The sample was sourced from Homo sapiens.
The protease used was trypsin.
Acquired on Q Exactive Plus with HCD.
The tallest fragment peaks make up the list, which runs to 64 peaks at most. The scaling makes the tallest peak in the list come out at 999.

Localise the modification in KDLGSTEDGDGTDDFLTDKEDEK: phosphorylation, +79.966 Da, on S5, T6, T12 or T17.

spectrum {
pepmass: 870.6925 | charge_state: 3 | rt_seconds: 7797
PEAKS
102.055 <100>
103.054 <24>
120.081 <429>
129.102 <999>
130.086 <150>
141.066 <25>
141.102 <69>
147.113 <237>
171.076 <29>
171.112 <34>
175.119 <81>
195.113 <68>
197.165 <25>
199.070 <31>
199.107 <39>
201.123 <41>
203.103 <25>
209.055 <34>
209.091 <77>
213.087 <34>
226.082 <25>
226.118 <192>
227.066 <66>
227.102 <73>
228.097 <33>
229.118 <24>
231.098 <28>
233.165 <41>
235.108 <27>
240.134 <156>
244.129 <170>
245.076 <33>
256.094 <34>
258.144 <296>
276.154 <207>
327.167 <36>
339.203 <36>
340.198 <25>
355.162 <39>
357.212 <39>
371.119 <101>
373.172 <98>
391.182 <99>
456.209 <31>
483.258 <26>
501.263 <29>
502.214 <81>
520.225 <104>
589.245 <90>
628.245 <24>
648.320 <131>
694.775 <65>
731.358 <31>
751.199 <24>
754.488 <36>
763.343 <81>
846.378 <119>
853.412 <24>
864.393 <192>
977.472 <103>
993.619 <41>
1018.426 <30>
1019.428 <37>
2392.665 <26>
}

The modified site is T12, giving KDLGSTEDGDGT[Phospho]DDFLTDKEDEK. Ion(s) y(7) at 864.393 and y(8) at 977.472: match for T12, no match for T17. The ions b(7) at 731.358 and b(10) at 1018.426 fit T12 and not T6. With the modification on T12 there is a fit to b(5) at 501.263, b(7) at 731.358 and b(10) at 1018.426; with it on S5 there is not.

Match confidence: secure
Fragment annotation:
102.055	imm. E
120.081	imm. F
129.102	y(1)-H2O
130.086	y(1)-NH3
147.113	y(1)
171.112	internal LG
199.107	b(4)-NH3++
201.123	internal DL-CO
203.103	internal TE-CO
213.087	internal TE-H2O
226.118	b(2)-H2O
227.066	internal ED-H2O
227.102	b(2)-NH3
229.118	internal DL
231.098	internal TE
244.129	b(2)
245.076	internal ED
258.144	y(2)-H2O
276.154	y(2)
339.203	b(3)-H2O
357.212	b(3)
373.172	y(3)-H2O
391.182	y(3)
483.258	b(5)-H2O
501.263	b(5)
502.214	y(4)-H2O
520.225	y(4)
648.320	y(5)
694.775	b(14)-H3PO4++
731.358	b(7)
763.343	y(6)
846.378	b(8)
864.393	y(7)
977.472	y(8)
1018.426	b(10)
1019.428	b(10) 13C